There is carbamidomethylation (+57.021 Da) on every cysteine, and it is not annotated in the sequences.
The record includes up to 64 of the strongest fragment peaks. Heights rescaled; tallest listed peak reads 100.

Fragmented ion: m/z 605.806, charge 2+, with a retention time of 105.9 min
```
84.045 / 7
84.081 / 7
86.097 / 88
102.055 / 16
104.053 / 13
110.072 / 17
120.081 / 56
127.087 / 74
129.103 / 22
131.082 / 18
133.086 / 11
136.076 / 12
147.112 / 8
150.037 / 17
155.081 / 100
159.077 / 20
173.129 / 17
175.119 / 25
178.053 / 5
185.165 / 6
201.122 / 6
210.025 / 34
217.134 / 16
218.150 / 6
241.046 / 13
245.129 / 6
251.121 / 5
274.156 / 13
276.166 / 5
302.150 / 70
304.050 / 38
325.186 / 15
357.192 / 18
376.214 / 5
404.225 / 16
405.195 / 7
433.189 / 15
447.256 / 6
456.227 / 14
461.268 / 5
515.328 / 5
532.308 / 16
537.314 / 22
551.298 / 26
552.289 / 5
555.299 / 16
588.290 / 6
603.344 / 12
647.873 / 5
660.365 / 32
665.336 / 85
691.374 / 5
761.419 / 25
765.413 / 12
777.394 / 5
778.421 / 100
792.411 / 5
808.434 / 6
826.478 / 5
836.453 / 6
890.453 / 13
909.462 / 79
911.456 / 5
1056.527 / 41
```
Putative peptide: GPFMINFQTR
Certainty: 0.99
Not ruled out: none
Modified residues: none; Chemical formula: C55H83N15O14S; Monoisotopic mass: 1209.5965 Da; Cleavages seen: 8 of 9; Order taken from the database: G1-P2
Assigned peaks: y1 +R 175.119; y2 +T 276.166; y3 +Q 404.225; y4 +F 551.298; y5 +N 665.336; y6 +I 778.421; y7 +M 909.462; y8 +F 1056.527; b2 +GP 155.081; b3 +F 302.150; b4 +M 433.189; a2 127.087; a3 274.156; a4 405.195; int. PF-28 217.134; int. PF 245.129; imm. Q-17 84.045; imm. L/I 86.097; imm. M 104.053; imm. F 120.081
Probably co-isolated: SAPLNMVITETGAATAAAK/3 at m/z 606.32, with y1 147.112; b2 159.077; y2 218.150; y6 532.308; y7 603.344; y8 660.365; y9 761.419; y10 890.453

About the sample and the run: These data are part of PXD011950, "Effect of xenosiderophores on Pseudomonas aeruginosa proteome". Sample from Pseudomonas aeruginosa PAO1. Sample conditions: strain: PAO1; material: cell lysate; medium: iron-starvation medium. Digestion enzyme: trypsin. Mass spectrometer: Q Exactive.